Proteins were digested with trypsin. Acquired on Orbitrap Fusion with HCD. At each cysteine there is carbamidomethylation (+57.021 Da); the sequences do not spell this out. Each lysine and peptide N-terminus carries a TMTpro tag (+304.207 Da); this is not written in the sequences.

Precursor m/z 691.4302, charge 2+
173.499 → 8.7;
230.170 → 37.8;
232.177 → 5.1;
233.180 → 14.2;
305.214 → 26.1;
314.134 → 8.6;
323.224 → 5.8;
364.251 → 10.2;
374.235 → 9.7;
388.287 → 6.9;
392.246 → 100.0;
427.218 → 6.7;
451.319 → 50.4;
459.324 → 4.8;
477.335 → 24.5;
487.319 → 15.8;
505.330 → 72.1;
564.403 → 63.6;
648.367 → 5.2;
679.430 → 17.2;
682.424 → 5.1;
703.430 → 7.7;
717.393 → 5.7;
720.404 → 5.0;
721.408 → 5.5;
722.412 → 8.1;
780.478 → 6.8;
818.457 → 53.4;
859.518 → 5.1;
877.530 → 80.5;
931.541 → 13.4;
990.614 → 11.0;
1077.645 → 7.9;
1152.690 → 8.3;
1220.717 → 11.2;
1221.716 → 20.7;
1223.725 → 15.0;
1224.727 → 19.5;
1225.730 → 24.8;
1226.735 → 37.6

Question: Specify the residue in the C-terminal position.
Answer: Lysine, i.e. K.

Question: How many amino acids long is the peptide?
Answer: Length: 7 residues.

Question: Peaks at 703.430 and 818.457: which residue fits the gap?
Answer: The difference is 115.027, which corresponds to aspartate (D), residue mass 115.027.

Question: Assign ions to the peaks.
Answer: y1 = 451.319 | y2 = 564.403 | y3 = 679.430 | y4 = 780.478 | y5 = 877.530 | y6 = 990.614 | b1 = 392.246 | b2 = 505.330 | b4 = 703.430 | b5 = 818.457 | b6 = 931.541 | y5-H2O = 859.518 | b2-H2O = 487.319 | a1 = 364.251 | a2 = 477.335 | prec-H2O++ = 682.424 | int PTD = 314.134 | int LPTD = 427.218 | whole tag = 305.214

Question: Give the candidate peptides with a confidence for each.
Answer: SLPTDLK
Est. probability: 99%
Could also be: none

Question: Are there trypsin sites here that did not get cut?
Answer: It has none.

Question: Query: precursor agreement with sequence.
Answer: Theory gives m/z 691.4310; the error is then -1.1 ppm.

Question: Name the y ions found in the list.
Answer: y1, y2, y3, y4, y5 and y6.

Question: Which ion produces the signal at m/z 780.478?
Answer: m/z: 780.478 | Ion: y4 | Description: the last 4 residues (TDLK), charge 1+